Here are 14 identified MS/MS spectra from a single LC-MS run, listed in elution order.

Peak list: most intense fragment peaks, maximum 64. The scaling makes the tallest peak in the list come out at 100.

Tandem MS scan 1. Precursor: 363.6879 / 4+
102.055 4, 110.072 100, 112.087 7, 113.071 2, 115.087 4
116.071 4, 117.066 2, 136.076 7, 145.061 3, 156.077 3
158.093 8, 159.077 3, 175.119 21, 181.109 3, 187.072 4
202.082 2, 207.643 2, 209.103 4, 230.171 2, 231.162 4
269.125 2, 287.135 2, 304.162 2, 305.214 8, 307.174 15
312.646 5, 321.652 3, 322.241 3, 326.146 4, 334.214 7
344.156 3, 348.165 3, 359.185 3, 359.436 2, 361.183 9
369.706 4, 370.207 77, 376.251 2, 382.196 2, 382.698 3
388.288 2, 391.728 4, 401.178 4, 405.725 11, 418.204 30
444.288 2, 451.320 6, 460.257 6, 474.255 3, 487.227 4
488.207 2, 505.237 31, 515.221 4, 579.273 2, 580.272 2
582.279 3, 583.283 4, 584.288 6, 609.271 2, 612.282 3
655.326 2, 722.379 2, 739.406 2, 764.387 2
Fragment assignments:
immonium H	110.072
b3++	370.207
y5+	505.237
y4+	418.204
y1+	175.119
b4++	405.725
y3+	361.183
y1-NH3+	158.093
cleaved tag	305.214
immonium Y	136.076
immonium R-NH3	112.087
y6-H2O++	312.646
AH internal	209.103
y5-H2O+	487.227
immonium E	102.055
y4-NH3+	401.178
DA internal	187.072
b1++	231.162
AH-CO internal	181.109
y7-H2O++	348.165
p-H2O++++	359.185
SG internal	145.061
y3-NH3+	344.156
y6++	321.652
DA-CO internal	159.077
b5++	474.255
SG-CO internal	117.066
y5-NH3+	488.207
p-H2O++++ iso1	359.436
SGG internal	202.082
b3+	739.406
y2-NH3+	287.135
b3-NH3+	722.379
y2+	304.162
Top hit: (+304.21)-RYDAHSGGER [99%]

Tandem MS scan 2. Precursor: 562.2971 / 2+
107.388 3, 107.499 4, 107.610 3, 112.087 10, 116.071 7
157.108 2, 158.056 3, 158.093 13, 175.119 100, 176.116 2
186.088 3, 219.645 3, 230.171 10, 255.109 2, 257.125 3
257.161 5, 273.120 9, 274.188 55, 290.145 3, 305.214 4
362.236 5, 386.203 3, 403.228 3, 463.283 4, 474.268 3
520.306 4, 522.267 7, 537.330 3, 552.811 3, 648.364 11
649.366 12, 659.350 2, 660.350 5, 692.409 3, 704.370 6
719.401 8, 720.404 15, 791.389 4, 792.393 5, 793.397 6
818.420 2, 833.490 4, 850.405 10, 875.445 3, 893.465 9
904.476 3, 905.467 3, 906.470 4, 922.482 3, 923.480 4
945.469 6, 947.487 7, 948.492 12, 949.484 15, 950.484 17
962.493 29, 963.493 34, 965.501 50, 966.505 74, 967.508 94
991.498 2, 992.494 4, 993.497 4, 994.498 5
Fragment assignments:
y1+	175.119
y2+	274.188
y1-NH3+	158.093
immonium R-NH3	112.087
b5+	850.405
b2+	522.267
b1+	362.236
y2-NH3+	257.161
cleaved tag	305.214
y1-H2O+	157.108
Top hit: (+304.21)-GC(+57.02)VNDVR [85%]

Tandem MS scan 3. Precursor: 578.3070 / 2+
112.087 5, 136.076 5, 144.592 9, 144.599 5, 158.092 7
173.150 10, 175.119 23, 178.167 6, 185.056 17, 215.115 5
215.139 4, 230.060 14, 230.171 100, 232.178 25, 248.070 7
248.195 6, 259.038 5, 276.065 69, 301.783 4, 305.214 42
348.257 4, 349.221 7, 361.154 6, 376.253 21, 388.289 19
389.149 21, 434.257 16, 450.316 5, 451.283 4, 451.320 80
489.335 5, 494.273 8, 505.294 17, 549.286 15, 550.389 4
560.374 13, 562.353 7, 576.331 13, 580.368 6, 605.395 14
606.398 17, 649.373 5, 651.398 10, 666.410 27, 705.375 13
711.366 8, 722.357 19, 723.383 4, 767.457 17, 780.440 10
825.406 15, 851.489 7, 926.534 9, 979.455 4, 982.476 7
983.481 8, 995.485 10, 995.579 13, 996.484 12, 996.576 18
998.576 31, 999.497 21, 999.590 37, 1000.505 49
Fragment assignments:
cleaved tag	305.214
y1+	175.119
y7+	722.357
b1+	434.257
b5+	825.406
b4+	711.366
y1-NH3+	158.092
immonium Y	136.076
immonium R-NH3	112.087
y2-NH3+	215.115
Top hit: (+304.21)-EYGGNVGR [90%]

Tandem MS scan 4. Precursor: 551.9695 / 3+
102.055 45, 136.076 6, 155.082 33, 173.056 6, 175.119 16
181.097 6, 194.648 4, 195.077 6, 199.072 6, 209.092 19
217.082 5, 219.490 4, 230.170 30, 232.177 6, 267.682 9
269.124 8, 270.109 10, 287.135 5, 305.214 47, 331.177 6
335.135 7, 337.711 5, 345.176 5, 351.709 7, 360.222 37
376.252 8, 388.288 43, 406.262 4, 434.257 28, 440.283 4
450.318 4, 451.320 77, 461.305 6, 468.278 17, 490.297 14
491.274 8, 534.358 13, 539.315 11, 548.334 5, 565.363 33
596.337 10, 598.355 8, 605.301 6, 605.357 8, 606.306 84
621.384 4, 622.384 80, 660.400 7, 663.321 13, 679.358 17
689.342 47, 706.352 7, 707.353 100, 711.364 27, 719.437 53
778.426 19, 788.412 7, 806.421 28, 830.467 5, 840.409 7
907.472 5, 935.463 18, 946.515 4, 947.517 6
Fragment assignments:
b4+	707.353
b3+	606.306
y3+	622.384
y1+	451.320
y4+	719.437
b4-H2O+	689.342
cleaved tag	305.214
immonium E	102.055
y4++	360.222
PG internal	155.082
y2+	565.363
b1+	434.257
b5+	806.421
a5+	778.426
b6+	935.463
a4+	679.358
y3-NH3+	605.357
PGN internal	269.124
b2+	491.274
b5-H2O+	788.412
y4-NH3++	351.709
DT-H2O internal	199.072
GD internal	173.056
y5-H2O+	830.467
a6+	907.472
DT internal	217.082
y2-NH3+	548.334
a1+	406.262
Top hit: (+304.21)-EGDTVEPGNK(+304.21) [99%]

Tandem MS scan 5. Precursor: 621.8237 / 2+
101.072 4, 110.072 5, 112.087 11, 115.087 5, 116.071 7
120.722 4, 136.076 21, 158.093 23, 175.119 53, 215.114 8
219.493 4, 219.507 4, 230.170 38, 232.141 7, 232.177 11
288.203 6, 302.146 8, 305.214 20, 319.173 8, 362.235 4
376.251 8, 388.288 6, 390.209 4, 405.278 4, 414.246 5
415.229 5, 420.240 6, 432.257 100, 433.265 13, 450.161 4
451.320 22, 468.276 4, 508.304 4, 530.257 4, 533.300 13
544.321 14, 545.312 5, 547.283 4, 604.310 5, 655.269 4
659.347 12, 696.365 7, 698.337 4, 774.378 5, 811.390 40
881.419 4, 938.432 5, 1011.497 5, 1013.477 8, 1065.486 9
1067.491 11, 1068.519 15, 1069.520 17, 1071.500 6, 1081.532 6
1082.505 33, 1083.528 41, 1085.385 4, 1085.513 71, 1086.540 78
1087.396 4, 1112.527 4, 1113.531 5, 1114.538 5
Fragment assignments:
y4+	432.257
y1+	175.119
b6+	811.390
y1-NH3+	158.093
immonium Y	136.076
cleaved tag	305.214
b9+ iso1	1069.520
b9+	1068.519
b4+	533.300
immonium R-NH3	112.087
y2-NH3+	215.114
y3-NH3+	302.146
y3+	319.173
y2+	232.141
b5+	696.365
y4-H2O+	414.246
y4-NH3+	415.229
b8+	1011.497
y5+	547.283
b1+	362.235
y9+	881.419
y5-NH3+	530.257
Top hit: (+304.21)-GGGGYDLSGR [99%]

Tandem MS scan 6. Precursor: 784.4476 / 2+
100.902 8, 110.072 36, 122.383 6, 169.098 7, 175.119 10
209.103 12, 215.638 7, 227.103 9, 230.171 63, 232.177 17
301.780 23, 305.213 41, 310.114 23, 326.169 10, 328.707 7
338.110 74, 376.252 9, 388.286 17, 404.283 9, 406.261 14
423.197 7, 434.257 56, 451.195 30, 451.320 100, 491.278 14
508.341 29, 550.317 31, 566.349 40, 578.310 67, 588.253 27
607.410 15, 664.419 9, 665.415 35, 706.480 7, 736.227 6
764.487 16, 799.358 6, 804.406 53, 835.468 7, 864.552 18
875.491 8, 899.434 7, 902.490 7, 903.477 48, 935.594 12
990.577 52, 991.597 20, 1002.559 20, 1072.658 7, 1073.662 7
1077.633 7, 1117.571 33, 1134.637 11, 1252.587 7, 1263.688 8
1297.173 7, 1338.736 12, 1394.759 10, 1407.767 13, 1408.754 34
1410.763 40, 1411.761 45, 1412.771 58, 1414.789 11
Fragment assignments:
y1+	451.320
b3+	578.310
b1+	434.257
b5+	804.406
y6+	990.577
b6+	903.477
cleaved tag	305.213
y2+	566.349
y3+	665.415
b8+	1117.571
a3+	550.317
y4+	764.487
a1+	406.261
b2+	491.278
y8+	1134.637
PEV internal	326.169
PE internal	227.103
Top hit: (+304.21)-EGSPEVVDK(+304.21) [99%]

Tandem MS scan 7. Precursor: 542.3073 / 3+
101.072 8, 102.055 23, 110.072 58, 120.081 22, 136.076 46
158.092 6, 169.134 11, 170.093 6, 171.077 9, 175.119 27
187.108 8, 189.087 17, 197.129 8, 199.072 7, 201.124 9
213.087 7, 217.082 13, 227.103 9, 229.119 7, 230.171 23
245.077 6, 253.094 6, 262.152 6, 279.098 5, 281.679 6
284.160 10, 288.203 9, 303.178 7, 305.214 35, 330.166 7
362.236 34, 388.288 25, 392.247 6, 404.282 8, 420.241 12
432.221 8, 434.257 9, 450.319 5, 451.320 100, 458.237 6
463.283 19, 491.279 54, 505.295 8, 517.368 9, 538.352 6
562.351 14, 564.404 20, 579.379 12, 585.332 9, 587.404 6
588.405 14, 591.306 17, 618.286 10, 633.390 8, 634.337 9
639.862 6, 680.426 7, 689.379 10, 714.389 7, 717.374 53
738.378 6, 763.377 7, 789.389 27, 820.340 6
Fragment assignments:
y1+	451.320
b2+	491.279
b4+	717.374
cleaved tag	305.214
b1+	362.236
immonium E	102.055
a2+	463.283
y2-NH3+	562.351
y2+	579.379
a4+	689.379
immonium Q	101.072
y3+	680.426
IDT internal	330.166
y2-NH3++	281.679
Top hit: (+304.21)-GEPEIDTQK(+304.21) [99%]

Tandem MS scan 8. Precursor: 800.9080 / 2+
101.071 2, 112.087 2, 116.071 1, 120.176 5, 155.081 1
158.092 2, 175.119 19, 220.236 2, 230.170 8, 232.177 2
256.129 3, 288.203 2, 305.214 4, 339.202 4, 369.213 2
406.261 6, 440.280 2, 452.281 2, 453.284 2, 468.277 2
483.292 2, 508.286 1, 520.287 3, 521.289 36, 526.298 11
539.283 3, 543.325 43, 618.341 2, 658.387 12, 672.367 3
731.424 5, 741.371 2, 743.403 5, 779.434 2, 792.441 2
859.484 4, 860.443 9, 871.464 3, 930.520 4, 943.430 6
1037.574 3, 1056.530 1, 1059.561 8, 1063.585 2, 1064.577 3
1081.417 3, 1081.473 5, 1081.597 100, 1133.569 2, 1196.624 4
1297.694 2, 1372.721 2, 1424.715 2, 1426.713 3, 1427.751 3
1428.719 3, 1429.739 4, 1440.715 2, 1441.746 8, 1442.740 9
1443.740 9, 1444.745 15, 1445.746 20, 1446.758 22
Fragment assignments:
y1+	175.119
y5+	658.387
y7+	860.443
b6+	943.430
cleaved tag	305.214
b10+	1426.713
b4+	741.371
b1+	468.277
y1-NH3+	158.092
a1+	440.280
immonium Q	101.071
immonium R-NH3	112.087
Top hit: (+304.21)-YTGDSDLQLER [90%]
Probable second peptide in the scan: (+304.21)-TDPLQAEPGTIR, 2+, precursor 801.45. Ions: y2+ 288.203, b2+ 521.289, y5+ 543.325, b3+ 618.341, y6+ 672.367, b4+ 731.424, y7+ 743.403, b5+ 859.484, y8+ 871.464, b6+ 930.520, b7+ 1059.561, y10+ 1081.597, y11+ 1196.624

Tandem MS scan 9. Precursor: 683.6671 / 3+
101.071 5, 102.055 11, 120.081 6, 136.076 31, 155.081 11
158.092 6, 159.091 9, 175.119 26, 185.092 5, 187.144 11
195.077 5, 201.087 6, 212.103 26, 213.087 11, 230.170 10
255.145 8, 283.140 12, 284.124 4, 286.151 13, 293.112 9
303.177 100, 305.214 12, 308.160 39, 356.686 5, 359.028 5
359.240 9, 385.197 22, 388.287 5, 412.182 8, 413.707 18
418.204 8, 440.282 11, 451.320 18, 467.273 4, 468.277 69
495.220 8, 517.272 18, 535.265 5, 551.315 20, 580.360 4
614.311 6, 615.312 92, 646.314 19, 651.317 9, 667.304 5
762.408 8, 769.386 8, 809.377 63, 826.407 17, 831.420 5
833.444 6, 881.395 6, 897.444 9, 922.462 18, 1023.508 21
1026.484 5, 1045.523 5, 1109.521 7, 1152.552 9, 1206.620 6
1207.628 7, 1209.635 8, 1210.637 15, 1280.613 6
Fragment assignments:
y2+	303.177
b2+	615.312
b1+	468.277
y6+	809.377
immonium Y	136.076
y1+	175.119
PGG internal	212.103
y8+	1023.508
b2-CH4SO+	551.315
y5+	646.314
y7+	922.462
y4+	517.272
b5+	826.407
y2-NH3+	286.151
PGGA internal	283.140
cleaved tag	305.214
immonium E	102.055
a1+	440.282
PG internal	155.081
b6+	897.444
YE internal	293.112
y9+	1152.552
b4+	769.386
PGGAE internal	412.182
y3+	418.204
b5-CH4SO+	762.408
b8-H2O+	1109.521
AE internal	201.087
b6-CH4SO+	833.444
y1-NH3+	158.092
y11+	1280.613
immonium Q	101.071
b7+	1026.484
Top hit: (+304.21)-YM(+15.99)PGGAETIYEVDQR [99%]

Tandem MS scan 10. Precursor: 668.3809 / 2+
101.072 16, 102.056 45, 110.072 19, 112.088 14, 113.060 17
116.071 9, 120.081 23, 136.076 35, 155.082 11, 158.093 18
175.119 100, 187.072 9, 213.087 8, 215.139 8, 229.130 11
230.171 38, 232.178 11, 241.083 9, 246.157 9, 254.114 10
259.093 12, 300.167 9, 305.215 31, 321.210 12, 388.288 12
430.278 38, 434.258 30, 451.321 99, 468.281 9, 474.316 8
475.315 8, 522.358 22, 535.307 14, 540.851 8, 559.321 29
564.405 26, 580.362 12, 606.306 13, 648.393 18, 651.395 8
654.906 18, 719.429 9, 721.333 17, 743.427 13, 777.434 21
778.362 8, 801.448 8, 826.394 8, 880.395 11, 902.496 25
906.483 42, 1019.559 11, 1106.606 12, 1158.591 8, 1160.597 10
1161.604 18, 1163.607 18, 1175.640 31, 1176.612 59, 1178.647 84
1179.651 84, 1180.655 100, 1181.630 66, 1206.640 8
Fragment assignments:
y1+	175.119
immonium E	102.056
b5+	906.483
y4+	430.278
cleaved tag	305.215
b1+	434.258
y5+	559.321
y8+	902.496
b4+	777.434
y1-NH3+	158.093
b3+	648.393
b2+	535.307
immonium R-NH3	112.088
y2-NH3+	229.130
b6+	1019.559
y2+	246.157
y3-NH3+	300.167
y7+	801.448
Top hit: (+304.21)-ETIEELAAR [90%]

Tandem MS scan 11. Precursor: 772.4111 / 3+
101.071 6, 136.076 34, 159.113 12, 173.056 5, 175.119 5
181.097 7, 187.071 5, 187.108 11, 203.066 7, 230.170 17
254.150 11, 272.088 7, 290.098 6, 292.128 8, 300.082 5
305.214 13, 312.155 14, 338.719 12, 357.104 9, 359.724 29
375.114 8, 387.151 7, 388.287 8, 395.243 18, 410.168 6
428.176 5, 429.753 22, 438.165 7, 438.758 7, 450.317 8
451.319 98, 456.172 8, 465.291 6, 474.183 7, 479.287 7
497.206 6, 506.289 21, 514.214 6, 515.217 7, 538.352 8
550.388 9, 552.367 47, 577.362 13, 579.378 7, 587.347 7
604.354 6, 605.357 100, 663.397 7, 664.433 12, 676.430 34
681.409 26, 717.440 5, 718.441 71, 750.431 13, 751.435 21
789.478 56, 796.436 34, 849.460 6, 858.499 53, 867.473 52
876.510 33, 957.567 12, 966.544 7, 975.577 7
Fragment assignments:
b4+	605.357
y1+	451.319
b5+	718.441
b6+	789.478
b7-H2O+	858.499
y5+	867.473
y2+	552.367
y4+	796.436
b7+	876.510
y3+	681.409
b3+	506.289
cleaved tag	305.214
a4+	577.362
b8-H2O+	957.567
SV-CO internal	159.113
SV internal	187.108
GDDS internal	375.114
DS internal	203.066
y3-H2O+	663.397
VGDD internal	387.151
b4-H2O+	587.347
b8+	975.577
y6+	966.544
y5-H2O+	849.460
AD internal	187.071
GD internal	173.056
Top hit: (+304.21)-GGSVLASVGDDSVADETK(+304.21) [99%]

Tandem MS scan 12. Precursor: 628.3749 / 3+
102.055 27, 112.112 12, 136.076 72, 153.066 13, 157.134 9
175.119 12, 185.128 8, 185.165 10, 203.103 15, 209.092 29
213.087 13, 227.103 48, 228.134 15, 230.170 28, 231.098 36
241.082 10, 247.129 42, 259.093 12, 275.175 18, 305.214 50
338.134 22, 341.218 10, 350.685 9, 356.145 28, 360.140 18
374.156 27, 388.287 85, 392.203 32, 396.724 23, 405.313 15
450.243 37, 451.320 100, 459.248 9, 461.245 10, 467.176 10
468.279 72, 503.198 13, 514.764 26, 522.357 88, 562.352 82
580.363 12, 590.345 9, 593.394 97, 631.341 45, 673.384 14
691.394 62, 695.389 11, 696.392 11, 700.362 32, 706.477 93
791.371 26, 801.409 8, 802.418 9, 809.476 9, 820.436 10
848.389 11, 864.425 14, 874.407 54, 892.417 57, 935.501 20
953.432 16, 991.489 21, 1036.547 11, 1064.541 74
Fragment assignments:
y1+	451.320
y3+	593.394
y4+	706.477
y2+	522.357
b6+	1064.541
EEK(+304.21) internal	691.394
cleaved tag	305.214
b2-H2O+	227.103
b3-H2O+	356.145
b3+	374.156
immonium E	102.055
b5+	935.501
TEE internal	360.140
EEK(+304.21)-H2O internal	673.384
b4+	503.198
a6+	1036.547
EEK(+304.21)E internal	820.436
b5-H2O++	459.248
Top hit: (+42.01)-TTEEK(+304.21)EILAAK(+304.21) [90%]

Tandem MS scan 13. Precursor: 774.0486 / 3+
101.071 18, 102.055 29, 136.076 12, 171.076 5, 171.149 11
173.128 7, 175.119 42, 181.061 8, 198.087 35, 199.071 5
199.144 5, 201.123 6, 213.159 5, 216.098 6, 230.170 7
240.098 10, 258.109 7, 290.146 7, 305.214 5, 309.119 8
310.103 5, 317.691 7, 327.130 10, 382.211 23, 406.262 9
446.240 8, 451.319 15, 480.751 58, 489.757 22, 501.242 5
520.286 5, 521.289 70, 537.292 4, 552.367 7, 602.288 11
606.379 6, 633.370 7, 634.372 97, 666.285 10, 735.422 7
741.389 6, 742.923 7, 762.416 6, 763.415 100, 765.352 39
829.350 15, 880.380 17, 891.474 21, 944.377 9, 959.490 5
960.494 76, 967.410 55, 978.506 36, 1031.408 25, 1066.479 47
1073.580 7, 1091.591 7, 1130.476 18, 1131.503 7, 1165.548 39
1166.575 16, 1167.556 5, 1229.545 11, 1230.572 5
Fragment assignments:
b4+	763.415
b3+	634.372
b6-H2O+	960.494
b2+	521.289
y8-CH4SO+	967.410
y9-CH4SO+	1066.479
y1+	175.119
y6-CH4SO+	765.352
y10-CH4SO+	1165.548
b6+	978.506
QS-H2O internal	198.087
immonium E	102.055
y8+	1031.408
b5+	891.474
y9+	1130.476
immonium Q	101.071
y7-CH4SO+	880.380
y6+	829.350
immonium Y	136.076
y10+	1229.545
VV-CO internal	171.149
y5-CH4SO+	602.288
y5+	666.285
EQ-H2O internal	240.098
y7+	944.377
b1+	406.262
EQ internal	258.109
SI-CO internal	173.128
b7-H2O+	1073.580
y2+	290.146
b7+	1091.591
a4+	735.422
a3+	606.379
SI internal	201.123
QS internal	216.098
y4-CH4SO+	501.242
cleaved tag	305.214
VV internal	199.144
IV internal	213.159
Top hit: (+304.21)-TDIEQSIVVSDYTQM(+15.99)DR [99%]

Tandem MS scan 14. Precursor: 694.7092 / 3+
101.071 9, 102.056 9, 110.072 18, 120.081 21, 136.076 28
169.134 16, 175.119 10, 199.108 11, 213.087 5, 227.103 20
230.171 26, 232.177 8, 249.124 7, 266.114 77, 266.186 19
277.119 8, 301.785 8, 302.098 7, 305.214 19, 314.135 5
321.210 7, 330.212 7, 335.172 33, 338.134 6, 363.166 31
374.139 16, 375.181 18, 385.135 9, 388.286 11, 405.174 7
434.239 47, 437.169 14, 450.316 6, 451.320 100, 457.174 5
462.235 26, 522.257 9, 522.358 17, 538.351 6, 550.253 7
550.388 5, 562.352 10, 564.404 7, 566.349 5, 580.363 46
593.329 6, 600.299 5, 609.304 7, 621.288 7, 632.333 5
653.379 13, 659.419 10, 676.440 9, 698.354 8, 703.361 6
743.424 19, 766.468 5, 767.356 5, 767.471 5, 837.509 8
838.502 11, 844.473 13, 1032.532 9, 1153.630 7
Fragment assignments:
y1+	451.320
cleaved tag	305.214
immonium H	110.072
y2+	522.358
y3+	659.419
immonium E	102.056
y3++	330.212
b4-CH4SO+	703.361
y8-NH3++	593.329
b4+	767.356
Top hit: (+304.21)-GM(+15.99)EELTDIVDHAK(+304.21) [90%]

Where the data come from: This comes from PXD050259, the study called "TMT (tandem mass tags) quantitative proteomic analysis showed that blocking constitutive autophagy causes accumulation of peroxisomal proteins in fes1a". Biological source: Arabidopsis thaliana. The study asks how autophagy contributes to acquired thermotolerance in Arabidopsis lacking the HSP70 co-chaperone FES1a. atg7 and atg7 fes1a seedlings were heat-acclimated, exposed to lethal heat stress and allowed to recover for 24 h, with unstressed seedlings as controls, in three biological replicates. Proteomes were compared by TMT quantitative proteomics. Recorded for this sample: material: seedlings; medium: MS solid medium. The sample was digested using trypsin. Setup: Q Exactive HF, HCD.